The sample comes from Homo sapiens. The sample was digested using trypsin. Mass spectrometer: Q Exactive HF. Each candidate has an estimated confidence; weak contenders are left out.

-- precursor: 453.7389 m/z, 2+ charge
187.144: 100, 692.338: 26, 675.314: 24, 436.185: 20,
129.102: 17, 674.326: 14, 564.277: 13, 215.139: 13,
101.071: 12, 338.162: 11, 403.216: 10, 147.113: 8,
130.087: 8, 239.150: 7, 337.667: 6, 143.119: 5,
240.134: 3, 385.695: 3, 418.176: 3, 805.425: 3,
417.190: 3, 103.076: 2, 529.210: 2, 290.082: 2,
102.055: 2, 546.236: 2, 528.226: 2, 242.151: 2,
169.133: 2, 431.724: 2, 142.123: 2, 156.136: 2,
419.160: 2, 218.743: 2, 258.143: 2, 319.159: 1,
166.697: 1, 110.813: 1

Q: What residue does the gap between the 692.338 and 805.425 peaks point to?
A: Observed difference: 113.087. Matching residue: leucine or isoleucine (L/I). Residue mass: 113.084.

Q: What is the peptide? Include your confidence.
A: TLQKC(cam)EK (99%)

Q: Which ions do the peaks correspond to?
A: 147.113 [y1], 436.185 [y3], 564.277 [y4], 692.338 [y5], 805.425 [y6], 403.216 [y6^2+], 215.139 [b2], 129.102 [y1-18], 130.087 [y1-17], 258.143 [y2-18], 418.176 [y3-18], 419.160 [y3-17], 674.326 [y5-18], 675.314 [y5-17], 337.667 [y5-18^2+], 338.162 [y5-17^2+], 187.144 [a2], 242.151 [internal-LQ], 290.082 [internal-C(cam)E], 417.190 [internal-QKC(cam)], 546.236 [internal-QKC(cam)E], 101.071 [Imm-Q], 102.055 [Imm-E]

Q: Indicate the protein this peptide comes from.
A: Heterochromatin protein 1-binding protein 3 (HP1BP3, Q5SSJ5), residues 387 to 393.

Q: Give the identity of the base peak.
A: m/z 187.144 is a2: the first 2 residues (TL), charge 1+, minus CO.

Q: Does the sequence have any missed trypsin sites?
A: 1 left uncut: after K4.

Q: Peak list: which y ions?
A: y1, y3, y4, y5 and y6.